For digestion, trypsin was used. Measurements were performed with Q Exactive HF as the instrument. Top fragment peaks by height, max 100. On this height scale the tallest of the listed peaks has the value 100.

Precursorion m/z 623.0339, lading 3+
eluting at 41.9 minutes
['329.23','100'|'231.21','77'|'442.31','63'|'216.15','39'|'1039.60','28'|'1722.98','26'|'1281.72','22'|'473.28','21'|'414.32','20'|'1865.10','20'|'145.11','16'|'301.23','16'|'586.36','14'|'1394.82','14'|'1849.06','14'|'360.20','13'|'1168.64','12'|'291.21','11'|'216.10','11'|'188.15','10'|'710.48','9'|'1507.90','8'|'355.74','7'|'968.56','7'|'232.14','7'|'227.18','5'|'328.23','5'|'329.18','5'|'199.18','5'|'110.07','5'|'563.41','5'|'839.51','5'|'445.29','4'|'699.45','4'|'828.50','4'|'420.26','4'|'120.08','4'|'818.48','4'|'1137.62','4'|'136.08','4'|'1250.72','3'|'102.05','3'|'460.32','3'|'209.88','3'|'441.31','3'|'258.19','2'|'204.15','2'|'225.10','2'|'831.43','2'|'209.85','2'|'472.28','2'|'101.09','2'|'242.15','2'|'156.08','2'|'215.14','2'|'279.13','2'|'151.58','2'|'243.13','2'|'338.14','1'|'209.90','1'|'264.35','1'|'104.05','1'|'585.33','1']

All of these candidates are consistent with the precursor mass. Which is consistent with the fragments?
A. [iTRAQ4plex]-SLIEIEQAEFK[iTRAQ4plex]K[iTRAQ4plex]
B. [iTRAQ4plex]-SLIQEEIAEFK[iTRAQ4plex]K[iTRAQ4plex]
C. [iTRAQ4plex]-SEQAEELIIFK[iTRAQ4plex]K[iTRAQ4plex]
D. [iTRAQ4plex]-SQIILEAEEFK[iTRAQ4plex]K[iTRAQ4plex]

D.

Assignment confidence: confident, 99%
Peak annotations:
y1: 291.21
y2: 563.41
y3: 710.48
y3^2+: 355.74
y4: 839.51
y4^2+: 420.26
y5: 968.56
y6: 1039.60
y7: 1168.64
y8: 1281.72
y9: 1394.82
y10: 1507.90
y11^2+: 818.48
b1: 232.14
b2: 360.20
b3: 473.28
b4: 586.36
b5: 699.45
b6: 828.50
a1: 204.15
a3: 445.29
immonium E: 102.05
immonium F: 120.08
intact tag: 145.11